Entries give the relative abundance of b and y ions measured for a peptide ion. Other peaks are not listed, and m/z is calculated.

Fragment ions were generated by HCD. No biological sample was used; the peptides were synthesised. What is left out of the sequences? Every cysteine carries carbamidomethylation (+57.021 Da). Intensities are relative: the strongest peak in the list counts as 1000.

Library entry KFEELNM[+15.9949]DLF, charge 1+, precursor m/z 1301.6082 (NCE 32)
276.17=160 b2
405.21=265 b3
534.26=454 b4
647.34=1000 b5
761.38=429 b6
908.42=166 b7
1023.45=431 b8
1136.53=199 b9

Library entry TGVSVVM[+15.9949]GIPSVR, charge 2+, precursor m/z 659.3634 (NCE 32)
159.08=167 b2
175.12=94 y1
258.14=177 b3
274.19=17 y2
345.18=151 b4
361.22=39 y3
388.21=29 y7^2
437.74=106 y8^2
444.25=89 b5
458.27=1000 y4
487.28=7 y9^2
530.79=14 y10^2
543.31=25 b6
571.36=57 y5
580.33=4 y11^2
628.38=504 y6
690.35=11 b7
747.37=15 b8
775.41=397 y7
860.45=17 b9
874.48=476 y8
973.55=105 y9
1060.58=193 y10
1159.65=8 y11

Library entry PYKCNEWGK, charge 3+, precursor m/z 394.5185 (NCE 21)
147.11=69 y1
204.13=119 y2
261.12=48 b2
275.13=19 b4^2
332.15=15 b5^2
390.21=255 y3
396.67=85 b6^2
397.17=50 y6^2
461.22=261 y7^2
489.71=43 b7^2
518.22=85 b8^2
519.26=64 y4
542.75=1000 y8^2
549.25=44 b4
633.30=39 y5
663.29=9 b5
792.33=30 b6
793.33=181 y6
921.42=7 y7